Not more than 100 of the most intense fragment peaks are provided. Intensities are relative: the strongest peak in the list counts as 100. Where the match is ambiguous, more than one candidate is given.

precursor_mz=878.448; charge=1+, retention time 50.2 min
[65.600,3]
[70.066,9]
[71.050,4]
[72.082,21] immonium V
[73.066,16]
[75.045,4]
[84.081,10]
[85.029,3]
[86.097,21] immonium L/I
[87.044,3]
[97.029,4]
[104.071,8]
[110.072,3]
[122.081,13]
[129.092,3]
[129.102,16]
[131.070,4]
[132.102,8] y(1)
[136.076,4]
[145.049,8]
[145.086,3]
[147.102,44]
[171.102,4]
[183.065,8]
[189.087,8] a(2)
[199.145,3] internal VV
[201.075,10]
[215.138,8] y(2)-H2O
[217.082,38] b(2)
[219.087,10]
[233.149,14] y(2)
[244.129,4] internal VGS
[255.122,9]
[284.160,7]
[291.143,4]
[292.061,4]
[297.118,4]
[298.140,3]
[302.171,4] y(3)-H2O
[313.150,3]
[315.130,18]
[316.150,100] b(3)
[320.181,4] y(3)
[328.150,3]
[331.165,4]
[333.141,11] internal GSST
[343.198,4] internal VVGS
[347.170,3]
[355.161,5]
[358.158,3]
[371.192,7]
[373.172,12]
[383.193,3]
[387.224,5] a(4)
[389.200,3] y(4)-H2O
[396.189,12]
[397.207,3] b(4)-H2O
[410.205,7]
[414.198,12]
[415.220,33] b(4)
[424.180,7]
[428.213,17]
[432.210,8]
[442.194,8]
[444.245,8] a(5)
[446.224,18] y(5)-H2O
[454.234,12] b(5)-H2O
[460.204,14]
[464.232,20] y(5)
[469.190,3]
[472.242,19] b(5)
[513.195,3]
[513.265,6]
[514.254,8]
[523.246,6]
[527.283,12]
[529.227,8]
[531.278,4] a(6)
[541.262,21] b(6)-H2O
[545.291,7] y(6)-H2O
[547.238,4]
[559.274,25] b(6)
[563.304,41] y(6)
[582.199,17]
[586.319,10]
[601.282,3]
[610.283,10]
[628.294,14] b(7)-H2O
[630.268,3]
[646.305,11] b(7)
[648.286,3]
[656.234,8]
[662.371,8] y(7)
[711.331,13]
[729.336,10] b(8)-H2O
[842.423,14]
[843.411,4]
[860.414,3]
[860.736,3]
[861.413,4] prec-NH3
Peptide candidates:
1. SEVVGSSTL (confidence 99%)
Mods: none | Monoisotopic mass: 877.4393 Da | Matched intensity: 50% | Bonds covered: 7 of 8 | Order not fixed by the main ion series: S1-E2

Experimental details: The biological source of the sample is Homo sapiens. HLA class I peptides immunopurified from 1x10^9 cells with W6/32 antibody, eluted with 1% TFA, 5 kDa filtered; Reprosil C18-Aqua capillary column, 180 min 7-40% acetonitrile gradient, Q Exactive Plus data-dependent MS/MS. Data were acquired on peptides that had not been treated with a protease. The fragmentation method was HCD.